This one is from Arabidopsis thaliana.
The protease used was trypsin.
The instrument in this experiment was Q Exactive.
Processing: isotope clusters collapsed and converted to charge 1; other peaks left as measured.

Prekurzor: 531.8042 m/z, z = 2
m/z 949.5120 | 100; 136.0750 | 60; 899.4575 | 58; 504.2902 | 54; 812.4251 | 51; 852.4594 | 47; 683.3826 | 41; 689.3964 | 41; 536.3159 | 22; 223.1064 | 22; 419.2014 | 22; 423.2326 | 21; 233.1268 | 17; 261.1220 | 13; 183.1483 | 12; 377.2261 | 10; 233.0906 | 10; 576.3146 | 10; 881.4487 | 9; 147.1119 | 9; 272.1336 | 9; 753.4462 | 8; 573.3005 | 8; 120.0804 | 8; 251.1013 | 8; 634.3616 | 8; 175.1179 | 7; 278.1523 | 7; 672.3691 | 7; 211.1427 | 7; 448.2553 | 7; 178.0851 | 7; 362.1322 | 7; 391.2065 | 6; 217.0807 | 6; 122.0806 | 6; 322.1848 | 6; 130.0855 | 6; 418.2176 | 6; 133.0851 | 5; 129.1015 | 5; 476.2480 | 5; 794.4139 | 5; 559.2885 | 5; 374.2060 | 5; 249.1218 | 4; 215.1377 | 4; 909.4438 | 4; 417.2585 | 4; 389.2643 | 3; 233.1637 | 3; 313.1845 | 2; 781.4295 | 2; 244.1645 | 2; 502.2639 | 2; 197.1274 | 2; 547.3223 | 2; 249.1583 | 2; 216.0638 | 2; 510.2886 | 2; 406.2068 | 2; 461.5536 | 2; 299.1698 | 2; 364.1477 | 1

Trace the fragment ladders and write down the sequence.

The precursor appears at m/z 531.8042 with charge 2+; its neutral mass is 1061.594 Da.

y ladder, starting at 19.018 for water plus a proton, read from the C-terminus:
y1 147.1119: +128.0941 = K
y2 278.1523: +131.0404 = M
y4 448.2553: +170.1030 = a gap consistent with A + V, or G + L/I
y5 576.3146: +128.0593 = Q
y6 689.3964: +113.0818 = L/I
y7 852.4594: +163.0630 = Y
y8 949.5120: +97.0526 = P
Intact peptide (MH+) less the final y ion: 113.09 = L/I

Starting from a proton (1.007), the b series reads from the N-terminus:
b2 211.1427: +210.1354 = a gap consistent with L/I + P
b3 374.2060: +163.0633 = Y

The steps fix LPYLQ<gap 170.1030>MK, where a mass stands for residues that they leave open. Mass does not tell L from I, so L stands for either.

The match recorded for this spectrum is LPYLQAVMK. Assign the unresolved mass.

AV accounts for the 170.1030 gap (calc. 170.106).
The whole peptide comes to 1061.594 Da, against 1061.594 measured.

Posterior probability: 0.99
Identified fragments: y1 at 147.1119 | y2 at 278.1523 | y4 at 448.2553 | y5 at 576.3146 | y6 at 689.3964 | y7 at 852.4594 | y8 at 949.5120 | b2 at 211.1427 | b3 at 374.2060 | y1-18 at 129.1015 | y1-17 at 130.0855 | y2-17 at 261.1220 | y5-17 at 559.2885 | y6-17 at 672.3691 | y7-17^2+ at 418.2176 | b8-17 at 899.4575 | a2 at 183.1483 | QAV internal at 299.1698 | LQA internal at 313.1845 | YLQA internal at 476.2480 | PYLQ internal at 502.2639 | PYLQA internal at 573.3005 | immonium Y at 136.0750